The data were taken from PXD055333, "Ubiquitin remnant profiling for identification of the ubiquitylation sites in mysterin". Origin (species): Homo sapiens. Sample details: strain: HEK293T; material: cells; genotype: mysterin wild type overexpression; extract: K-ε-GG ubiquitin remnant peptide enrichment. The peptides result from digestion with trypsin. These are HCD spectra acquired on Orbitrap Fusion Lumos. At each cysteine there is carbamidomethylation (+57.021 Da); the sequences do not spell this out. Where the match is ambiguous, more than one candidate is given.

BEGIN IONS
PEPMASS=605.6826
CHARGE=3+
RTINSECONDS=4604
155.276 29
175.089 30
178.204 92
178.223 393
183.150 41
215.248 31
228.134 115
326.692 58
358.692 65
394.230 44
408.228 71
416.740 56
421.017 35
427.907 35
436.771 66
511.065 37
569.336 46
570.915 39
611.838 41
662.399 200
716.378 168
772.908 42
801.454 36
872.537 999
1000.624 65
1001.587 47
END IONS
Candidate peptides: {"VQK(gg)VM(ox)VQPINLIFR": "high"}
Chemical formula: C82H139N23O21S
Calculated monoisotopic mass: 1814.0237 Da
Mass error: +1.3 ppm
Bond coverage: 6 of 13
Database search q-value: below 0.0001
Protein: Small nuclear ribonucleoprotein E (SNRPE, P62304)
Position in protein: 10-23
Organism: Homo sapiens
Residues the ladder does not order: V1-Q2, K3-V4, P8-I9, N10-R14
Marked peaks:
b(2) 228.134
b(5) 2+ 358.692
b(6) 2+ 408.228
y(7) 2+ 436.771
b(4) 569.336
y(5) 662.399
b(5) 716.378
y(7) 872.537